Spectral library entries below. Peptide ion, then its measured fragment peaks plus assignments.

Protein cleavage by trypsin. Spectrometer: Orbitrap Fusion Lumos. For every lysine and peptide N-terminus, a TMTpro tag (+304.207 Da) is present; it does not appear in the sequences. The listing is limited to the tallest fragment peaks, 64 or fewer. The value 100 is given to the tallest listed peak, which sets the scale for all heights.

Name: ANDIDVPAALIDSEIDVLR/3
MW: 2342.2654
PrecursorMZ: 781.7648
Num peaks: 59
141.1018 7 internal PA-CO
169.0967 17 internal PA
175.1184 5 y1
199.1797 1
212.1397 1
226.8129 2
226.8289 2
229.1175 3 internal DI
240.1336 33 internal PAA
271.1763 1 y2-NH3
288.2025 4 y2
303.1641 2
325.2225 8
337.1948 4
345.7087 2
353.2174 12 internal PAAL
359.7064 5
376.2514 5 b1
387.2703 16 y3
408.7056 2
417.2198 6
438.3054 1
445.1913 2 internal IDSE
466.3000 2 internal PAALI
466.7532 7
485.2708 1 y4-NH3
490.2945 5 b2
502.2972 6 y4
515.2795 2
550.7982 1
560.2192 2
581.3276 3 internal PAALID
604.3185 1
605.3210 37 b3
615.3801 9 y5
659.2881 1
706.3941 1 y13 2+
706.8909 2 y13 2+ M+1
718.4042 8 b4
744.4237 4 y6
813.4461 1 y15 2+
815.4172 1 b5-H2O
816.4044 1 b5-NH3
831.4547 26 y7
833.4313 100 b5
904.5043 5 a6
914.4939 2 b6-H2O
929.4578 2 y8-NH3
932.4994 58 b6
946.4811 39 y8
1041.5532 2 y9-H2O
1059.5645 29 y9
1100.5869 2 b8
1171.6233 3 b9
1172.6470 17 y10
1243.6846 11 y11
1314.7222 7 y12
1411.7747 18 y13
1412.7782 19 y13 M+1
Confidence in the match: almost certain